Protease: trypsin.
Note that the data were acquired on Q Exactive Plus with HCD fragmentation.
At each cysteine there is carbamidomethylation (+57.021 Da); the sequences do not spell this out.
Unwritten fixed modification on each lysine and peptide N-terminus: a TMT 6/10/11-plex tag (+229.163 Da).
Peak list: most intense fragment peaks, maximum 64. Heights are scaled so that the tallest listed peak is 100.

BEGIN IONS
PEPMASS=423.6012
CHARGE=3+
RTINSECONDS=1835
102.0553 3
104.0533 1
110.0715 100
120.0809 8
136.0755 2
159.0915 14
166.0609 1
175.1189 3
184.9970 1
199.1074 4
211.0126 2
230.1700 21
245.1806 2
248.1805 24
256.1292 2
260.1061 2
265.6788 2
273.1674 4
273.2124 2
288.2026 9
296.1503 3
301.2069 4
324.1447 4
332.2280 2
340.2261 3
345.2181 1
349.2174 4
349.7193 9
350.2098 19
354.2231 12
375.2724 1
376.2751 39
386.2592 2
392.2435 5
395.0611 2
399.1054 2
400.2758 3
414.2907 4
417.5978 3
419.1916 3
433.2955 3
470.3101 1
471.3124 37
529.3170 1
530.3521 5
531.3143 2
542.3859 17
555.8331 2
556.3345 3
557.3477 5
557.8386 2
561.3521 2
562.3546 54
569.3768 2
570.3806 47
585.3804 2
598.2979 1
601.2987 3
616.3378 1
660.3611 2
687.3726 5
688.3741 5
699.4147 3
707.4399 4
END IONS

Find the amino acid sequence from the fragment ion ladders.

The precursor at m/z 423.6012 with charge 3+ has a neutral mass of 1267.782 Da.

y series from the C-terminal end, starting value H2O + H+ (19.018):
y1 376.2751: +357.2573 = K(+229.16)
y2 562.3546: +186.0795 = W
y3 699.4147: +137.0601 = H
End of the y ladder to MH+: 569.37 = a gap (residues unknown)

For the b series, read from the N-terminus and start from a proton (1.007):
b1 301.2069: +300.1996 = A with the terminal +229.16
b2 414.2907: +113.0838 = L/I
b3 471.3124: +57.0217 = G
b4 570.3806: +99.0682 = V
b5 707.4399: +137.0593 = H
How far from the last b ion to MH+ minus water? 543.34 = a gap that could be K(+229.16) + W

The matching sequence is ALGVHWK, which has a calculated mass of 1267.781 Da. The mass differences alone cannot distinguish L from I.

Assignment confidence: 99%
Peak identities: 376.2751 (y1+); 562.3546 (y2+); 699.4147 (y3+); 350.2098 (y3++); 301.2069 (b1+); 414.2907 (b2+); 471.3124 (b3+); 570.3806 (b4+); 707.4399 (b5+); 354.2231 (b5++); 273.1674 (y2-NH3++); 345.2181 (b5-H2O++); 273.2124 (a1+); 542.3859 (a4+); 417.5978 (precursor-H2O+++); 296.1503 (int. HW-CO); 324.1447 (int. HW); 110.0715 (imm(H)); 159.0915 (imm(W)); 230.1700 (intact tag)